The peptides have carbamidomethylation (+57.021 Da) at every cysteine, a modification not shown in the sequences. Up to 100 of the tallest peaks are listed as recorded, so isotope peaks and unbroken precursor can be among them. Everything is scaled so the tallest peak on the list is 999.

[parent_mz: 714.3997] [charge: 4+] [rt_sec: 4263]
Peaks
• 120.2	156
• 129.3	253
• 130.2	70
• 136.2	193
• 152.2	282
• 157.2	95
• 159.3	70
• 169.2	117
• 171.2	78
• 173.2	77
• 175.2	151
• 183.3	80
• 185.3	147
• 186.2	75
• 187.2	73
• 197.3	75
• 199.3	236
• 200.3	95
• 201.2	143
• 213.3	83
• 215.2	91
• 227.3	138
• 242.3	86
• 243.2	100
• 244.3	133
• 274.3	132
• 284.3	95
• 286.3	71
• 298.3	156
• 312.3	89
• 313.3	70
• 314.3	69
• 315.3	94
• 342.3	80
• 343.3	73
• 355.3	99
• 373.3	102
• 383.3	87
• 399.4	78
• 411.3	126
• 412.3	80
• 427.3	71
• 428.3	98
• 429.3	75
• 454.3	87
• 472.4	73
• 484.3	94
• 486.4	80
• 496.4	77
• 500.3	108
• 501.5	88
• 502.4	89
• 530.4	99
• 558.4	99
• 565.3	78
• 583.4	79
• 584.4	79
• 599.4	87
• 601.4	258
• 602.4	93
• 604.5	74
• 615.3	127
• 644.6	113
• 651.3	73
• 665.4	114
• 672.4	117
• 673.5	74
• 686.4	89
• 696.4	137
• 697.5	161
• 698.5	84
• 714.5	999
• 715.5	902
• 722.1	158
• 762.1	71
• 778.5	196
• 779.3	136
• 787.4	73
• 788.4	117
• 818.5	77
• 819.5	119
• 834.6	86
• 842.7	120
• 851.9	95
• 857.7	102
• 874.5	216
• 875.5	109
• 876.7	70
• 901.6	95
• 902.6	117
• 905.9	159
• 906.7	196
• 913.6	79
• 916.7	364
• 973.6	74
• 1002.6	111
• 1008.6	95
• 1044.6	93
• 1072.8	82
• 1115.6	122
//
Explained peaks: imm. F 120.2, y1-H2O 157.2, y1 175.2, a2 199.3, b2 227.3, y2 274.3, b3 342.3, y4 500.3, y10²⁺ 558.4, y5-H2O 583.4, b5-H2O 599.4, y5 601.4, y5 iso1 602.4, y12²⁺ 644.6, y6 672.4, y7 787.4, y16²⁺ 857.7, y8 874.5, y8 iso1 875.5, y17²⁺ 905.9, y9 1002.6, b9 1044.6, y10 1115.6
Rank 1: LLDQFADKIPAELLTALKSDATPEVR
Confidence in the match: fairly high
Elemental formula: C128H212N32O41 | Matched intensity: 23% | Protein: Probable pyruvate-flavodoxin oxidoreductase (ydbK, P52647) | Order not fixed by the main ion series: Q4-I9, A11-L14, T15-A16, P23-E24

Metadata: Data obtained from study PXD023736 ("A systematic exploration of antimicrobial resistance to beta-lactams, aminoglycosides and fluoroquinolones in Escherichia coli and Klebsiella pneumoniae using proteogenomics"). The sample was obtained from Escherichia coli. Sample conditions: material: cell pellet; medium: Mueller-Hinton II broth; time: overnight culture. The digesting enzyme was trypsin. The mass spectrometer used was Orbitrap Fusion Lumos, with HCD as the fragmentation method. Fragment masses are of low resolution, good to about 0.5 m/z.